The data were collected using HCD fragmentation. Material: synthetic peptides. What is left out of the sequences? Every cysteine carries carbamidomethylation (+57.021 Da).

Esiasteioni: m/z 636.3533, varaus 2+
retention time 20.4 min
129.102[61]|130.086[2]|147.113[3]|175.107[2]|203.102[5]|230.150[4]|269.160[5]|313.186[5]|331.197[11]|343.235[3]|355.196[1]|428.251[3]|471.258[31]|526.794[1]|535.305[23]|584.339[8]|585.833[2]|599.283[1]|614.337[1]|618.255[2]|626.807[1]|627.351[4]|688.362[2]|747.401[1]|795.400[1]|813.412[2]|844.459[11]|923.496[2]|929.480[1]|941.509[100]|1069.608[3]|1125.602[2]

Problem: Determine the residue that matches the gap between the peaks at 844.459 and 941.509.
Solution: gap=97.050; residue=proline (P); residue mass=97.053

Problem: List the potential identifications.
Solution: TTKPPYPGSPVK [almost certain]

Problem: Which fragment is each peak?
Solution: y_9 (941.509) | y_1-H2O (129.102) | y_9++ (471.258) | y_10++ (535.305) | y_8 (844.459) | b_3 (331.197) | y_6 (584.339) | b_2 (203.102) | b_3-H2O (313.186) | precursor-H2O++ (627.351) | internal TK (230.150) | y_1 (147.113) | y_10 (1069.608) | b_4 (428.251) | y_3 (343.235) | a_2 (175.107) | b_6 (688.362) | y_9-H2O (923.496) | y_11++ (585.833) | b_11 (1125.602) | y_1-NH3 (130.086) | y_7 (747.401) | internal PPYPGS (599.283) | b_9 (929.480) | y_10-NH3++ (526.794)

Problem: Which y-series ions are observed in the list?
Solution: y1, y3, y6, y7, y8, y9, y10 and y11.